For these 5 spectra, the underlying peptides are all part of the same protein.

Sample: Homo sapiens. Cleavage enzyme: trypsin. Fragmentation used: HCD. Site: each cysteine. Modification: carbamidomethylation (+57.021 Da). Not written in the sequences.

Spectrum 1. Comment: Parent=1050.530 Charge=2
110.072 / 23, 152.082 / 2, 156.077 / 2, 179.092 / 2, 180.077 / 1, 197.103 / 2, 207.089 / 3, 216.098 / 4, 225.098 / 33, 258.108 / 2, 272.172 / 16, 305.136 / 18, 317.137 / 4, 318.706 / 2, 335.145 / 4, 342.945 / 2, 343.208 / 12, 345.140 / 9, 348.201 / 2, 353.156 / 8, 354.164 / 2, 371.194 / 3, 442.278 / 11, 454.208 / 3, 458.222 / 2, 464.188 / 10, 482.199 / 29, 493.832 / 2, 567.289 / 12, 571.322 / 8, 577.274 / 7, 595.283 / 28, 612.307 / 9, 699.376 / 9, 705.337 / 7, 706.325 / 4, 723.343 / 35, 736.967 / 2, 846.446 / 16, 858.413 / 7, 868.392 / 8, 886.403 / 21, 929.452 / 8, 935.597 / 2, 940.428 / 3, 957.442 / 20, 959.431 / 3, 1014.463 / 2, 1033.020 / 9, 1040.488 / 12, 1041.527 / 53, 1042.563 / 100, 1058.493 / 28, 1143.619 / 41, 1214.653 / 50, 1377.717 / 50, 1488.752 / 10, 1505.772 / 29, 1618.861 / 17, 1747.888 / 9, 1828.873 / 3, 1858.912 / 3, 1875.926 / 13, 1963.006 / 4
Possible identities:
  HSQELQYATPVFQEVAPR | 99%
Fragment assignments:
272.172  y2
343.208  y3
442.278  y4
571.322  y5
699.376  y6
846.446  y7
1042.563  y9
1143.619  y10
1214.653  y11
1377.717  y12
1505.772  y13
1618.861  y14
1747.888  y15
1963.006  y17
225.098  b2
353.156  b3
482.199  b4
595.283  b5
723.343  b6
886.403  b7
957.442  b8
1058.493  b9
1828.873  b16
1488.752  y13-NH3
1858.912  y16-NH3
207.089  b2-H2O
335.145  b3-H2O
464.188  b4-H2O
577.274  b5-H2O
705.337  b6-H2O
706.325  b6-NH3
868.392  b7-H2O
940.428  b8-NH3
1040.488  b9-H2O
197.103  a2
454.208  a4
567.289  a5
858.413  a7
929.452  a8
1041.527  prec-H2O++
216.098  int(SQ)
258.108  int(QE)
345.140  int(SQE)
371.194  int(QEL)
458.222  int(SQEL)
110.072  Imm-H

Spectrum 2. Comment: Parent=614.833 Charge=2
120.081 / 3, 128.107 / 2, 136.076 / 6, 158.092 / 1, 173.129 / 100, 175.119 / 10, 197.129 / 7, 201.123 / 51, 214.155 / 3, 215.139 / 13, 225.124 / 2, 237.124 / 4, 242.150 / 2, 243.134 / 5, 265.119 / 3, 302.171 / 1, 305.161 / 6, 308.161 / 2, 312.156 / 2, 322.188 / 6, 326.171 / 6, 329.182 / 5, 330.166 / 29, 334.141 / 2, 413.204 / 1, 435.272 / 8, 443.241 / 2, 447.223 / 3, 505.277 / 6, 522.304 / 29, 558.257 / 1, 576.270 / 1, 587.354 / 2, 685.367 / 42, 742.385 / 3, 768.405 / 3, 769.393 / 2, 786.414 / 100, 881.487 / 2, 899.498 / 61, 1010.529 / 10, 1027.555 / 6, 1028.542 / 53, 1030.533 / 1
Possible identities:
  SLQ[Deamidated]ITYSLFR | 99%
Fragment assignments:
175.119  y1
322.188  y2
435.272  y3
522.304  y4
685.367  y5
786.414  y6
899.498  y7
1028.542  y8
201.123  b2
330.166  b3
158.092  y1-NH3
305.161  y2-NH3
505.277  y4-NH3
768.405  y6-H2O
769.393  y6-NH3
881.487  y7-H2O
1010.529  y8-H2O
312.156  b3-H2O
173.129  a2
302.171  a3
197.129  int(IT-H2O)
215.139  int(IT)
237.124  int(TY-CO)
243.134  int(LQ[Deamidated])
265.119  int(TY)
120.081  Imm-F
136.076  Imm-Y

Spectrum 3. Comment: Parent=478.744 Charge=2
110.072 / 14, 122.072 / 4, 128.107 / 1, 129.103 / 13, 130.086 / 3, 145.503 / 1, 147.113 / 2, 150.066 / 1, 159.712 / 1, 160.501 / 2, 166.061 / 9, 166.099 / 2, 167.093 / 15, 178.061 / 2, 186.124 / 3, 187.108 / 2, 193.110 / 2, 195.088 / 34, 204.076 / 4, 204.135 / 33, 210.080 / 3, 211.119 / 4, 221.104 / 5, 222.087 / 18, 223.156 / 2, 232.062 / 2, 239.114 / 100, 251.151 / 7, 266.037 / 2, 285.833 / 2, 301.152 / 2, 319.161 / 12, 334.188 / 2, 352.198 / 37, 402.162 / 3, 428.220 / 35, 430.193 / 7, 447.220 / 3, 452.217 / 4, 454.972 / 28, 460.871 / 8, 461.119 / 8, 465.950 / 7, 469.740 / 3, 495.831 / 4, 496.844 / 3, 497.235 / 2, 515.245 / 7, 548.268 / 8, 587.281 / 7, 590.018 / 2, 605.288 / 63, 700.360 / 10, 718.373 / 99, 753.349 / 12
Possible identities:
  THLGTQDGK | 99%
Fragment assignments:
147.113  y1
204.135  y2
319.161  y3
447.220  y4
548.268  y5
605.288  y6
718.373  y7
428.220  y8++
239.114  b2
352.198  b3
753.349  b7
129.103  y1-H2O
130.086  y1-NH3
186.124  y2-H2O
187.108  y2-NH3
301.152  y3-H2O
430.193  y4-NH3
587.281  y6-H2O
700.360  y7-H2O
221.104  b2-H2O
334.188  b3-H2O
211.119  a2
469.740  prec-H2O++
223.156  int(HL-CO)
251.151  int(HL)
402.162  int(GTQD)
110.072  Imm-H

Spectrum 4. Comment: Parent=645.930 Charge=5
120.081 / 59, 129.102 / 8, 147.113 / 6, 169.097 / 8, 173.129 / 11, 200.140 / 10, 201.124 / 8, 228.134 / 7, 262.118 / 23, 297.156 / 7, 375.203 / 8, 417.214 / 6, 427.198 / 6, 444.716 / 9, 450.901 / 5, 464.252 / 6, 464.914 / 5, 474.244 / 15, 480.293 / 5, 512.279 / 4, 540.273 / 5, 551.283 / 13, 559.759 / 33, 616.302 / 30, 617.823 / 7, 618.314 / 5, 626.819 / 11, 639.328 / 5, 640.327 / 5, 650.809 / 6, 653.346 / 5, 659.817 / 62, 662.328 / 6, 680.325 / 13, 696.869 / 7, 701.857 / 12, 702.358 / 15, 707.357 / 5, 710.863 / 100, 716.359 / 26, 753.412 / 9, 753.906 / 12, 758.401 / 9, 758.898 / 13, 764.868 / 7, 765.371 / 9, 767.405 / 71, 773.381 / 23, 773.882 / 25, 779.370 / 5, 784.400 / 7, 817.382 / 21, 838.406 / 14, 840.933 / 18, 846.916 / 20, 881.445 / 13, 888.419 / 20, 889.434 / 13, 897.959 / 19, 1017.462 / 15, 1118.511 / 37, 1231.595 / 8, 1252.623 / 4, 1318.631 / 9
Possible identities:
  KTHLGTQDGKGEPAIFNLSITEAHESGPYK | 99%
Fragment assignments:
147.113  y1
464.252  y4
551.283  y5
680.325  y6
817.382  y7
888.419  y8
444.716  y8++
1017.462  y9
1118.511  y10
559.759  y10++
1231.595  y11
616.302  y11++
1318.631  y12
659.817  y12++
716.359  y13++
773.381  y14++
846.916  y15++
480.293  b4
881.445  b8
375.203  b11+++
1252.623  b12
626.819  b12++
710.863  b14++
474.244  b14+++
767.405  b15++
840.933  b16++
897.959  b17++
129.102  y1-H2O
650.809  y12-H2O++
707.357  y13-H2O++
764.868  y14-NH3++
838.406  y15-NH3++
701.857  b14-H2O++
758.401  b15-H2O++
758.898  b15-NH3++
169.097  int(PA)
173.129  int(LS-CO)
200.140  int(NL-CO)
201.124  int(LS)
228.134  int(NL)
262.118  int(FN)
120.081  Imm-F
702.358  b14-H2O++ 13C
765.371  y14-NH3++ 13C
773.882  y14++ 13C

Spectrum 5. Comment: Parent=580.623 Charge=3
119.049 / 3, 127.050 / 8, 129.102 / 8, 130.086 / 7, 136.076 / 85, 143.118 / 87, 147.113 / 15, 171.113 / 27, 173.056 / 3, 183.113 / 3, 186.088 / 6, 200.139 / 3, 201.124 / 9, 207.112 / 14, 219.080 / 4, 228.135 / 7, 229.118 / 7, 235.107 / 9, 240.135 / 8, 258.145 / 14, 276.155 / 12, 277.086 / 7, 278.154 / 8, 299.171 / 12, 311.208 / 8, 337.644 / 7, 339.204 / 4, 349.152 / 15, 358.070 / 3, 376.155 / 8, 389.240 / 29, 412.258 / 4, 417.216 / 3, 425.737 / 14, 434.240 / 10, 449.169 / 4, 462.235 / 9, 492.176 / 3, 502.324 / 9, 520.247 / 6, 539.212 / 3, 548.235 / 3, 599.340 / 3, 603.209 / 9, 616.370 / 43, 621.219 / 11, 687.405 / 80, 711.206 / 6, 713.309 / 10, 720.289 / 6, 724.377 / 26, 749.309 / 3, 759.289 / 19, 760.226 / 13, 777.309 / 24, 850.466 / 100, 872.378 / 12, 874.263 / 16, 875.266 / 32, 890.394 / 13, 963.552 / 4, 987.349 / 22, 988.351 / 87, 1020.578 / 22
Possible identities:
  GDTAM[Oxidation]EVGIYANILEK | 99%
Fragment assignments:
147.113  y1
276.155  y2
389.240  y3
502.324  y4
616.370  y5
687.405  y6
850.466  y7
425.737  y7++
963.552  y8
1020.578  y9
173.056  b2
492.176  b5
621.219  b6
720.289  b7
777.309  b8
890.394  b9
129.102  y1-H2O
130.086  y1-NH3
258.145  y2-H2O
599.340  y5-NH3
603.209  b6-H2O
713.309  b8-CH4SO
872.378  b9-H2O
749.309  a8
143.118  int(GI-CO)
171.113  int(GI)
186.088  int(AN)
200.139  int(NI-CO)
201.124  int(EV-CO)
207.112  int(YA-CO)
219.080  int(AM[Oxidation])
228.135  int(NI)
229.118  int(EV)
235.107  int(YA)
277.086  int(M[Oxidation]E)
299.171  int(ANI)
349.152  int(YAN)
376.155  int(M[Oxidation]EV)
412.258  int(ANIL)
449.169  int(TAM[Oxidation]E)
462.235  int(IYAN)
136.076  Imm-Y

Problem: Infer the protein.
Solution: Allergin-1 (MILR1, Q7Z6M3).

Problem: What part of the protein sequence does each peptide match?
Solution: SLQITYSLFR (62-71), KTHLGTQDGKGEPAIFNLSITEAHESGPYK (73-102), THLGTQDGK (74-82), GDTAMEVGIYANILEK (267-282), HSQELQYATPVFQEVAPR (307-324).

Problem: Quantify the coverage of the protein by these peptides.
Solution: 74 of the 343 residues, or 22%.